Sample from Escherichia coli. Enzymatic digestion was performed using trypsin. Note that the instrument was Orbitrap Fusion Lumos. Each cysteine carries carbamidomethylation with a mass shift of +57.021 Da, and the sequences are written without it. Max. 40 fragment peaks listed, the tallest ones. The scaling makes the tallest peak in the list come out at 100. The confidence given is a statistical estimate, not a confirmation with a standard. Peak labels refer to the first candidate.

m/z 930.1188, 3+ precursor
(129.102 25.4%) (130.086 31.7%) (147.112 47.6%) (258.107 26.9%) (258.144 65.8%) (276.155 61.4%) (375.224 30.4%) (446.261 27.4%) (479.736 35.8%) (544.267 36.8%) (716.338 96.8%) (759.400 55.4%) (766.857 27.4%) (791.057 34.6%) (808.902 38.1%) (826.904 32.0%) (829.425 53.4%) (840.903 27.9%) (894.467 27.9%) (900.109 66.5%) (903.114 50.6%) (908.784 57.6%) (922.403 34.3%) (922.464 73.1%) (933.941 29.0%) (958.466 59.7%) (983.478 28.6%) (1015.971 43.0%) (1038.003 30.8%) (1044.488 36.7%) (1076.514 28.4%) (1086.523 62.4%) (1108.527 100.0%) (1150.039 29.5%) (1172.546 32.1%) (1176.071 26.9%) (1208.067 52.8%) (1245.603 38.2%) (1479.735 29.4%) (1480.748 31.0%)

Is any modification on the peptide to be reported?
Yes. Modification(s): oxidation on M1.

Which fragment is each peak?
y1 147.112, y2 276.155, y3 375.224, y4 446.261, y7 759.400, y8 922.464, y10 1245.603, y13²⁺ 766.857, b6 716.338, b7 829.425, b8 958.466, b8²⁺ 479.736, b9 1086.523, b15²⁺ 840.903, b16²⁺ 933.941, y1-H2O 129.102, y1-NH3 130.086, y2-H2O 258.144, b8-CH4SO 894.467, b14-CH4SO 1479.735, p-CH4SO³⁺ 908.784, EQ internal 258.107, b14-CH4SO+i 1480.748

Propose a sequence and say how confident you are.
M(ox)RPSLDIEQVATGEHWYGQQAVEK
Probability: 99%
Other candidates: none in contention

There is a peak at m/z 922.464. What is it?
Ion: y8. m/z: 922.464. Corresponds to the last 8 residues (YGQQAVEK), charge 1+.

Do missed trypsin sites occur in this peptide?
None present.

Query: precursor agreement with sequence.
Calculated m/z 930.1168 implies an error of +2.1 ppm.

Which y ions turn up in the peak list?
y1, y2, y3, y4, y7, y8, y10 and y13.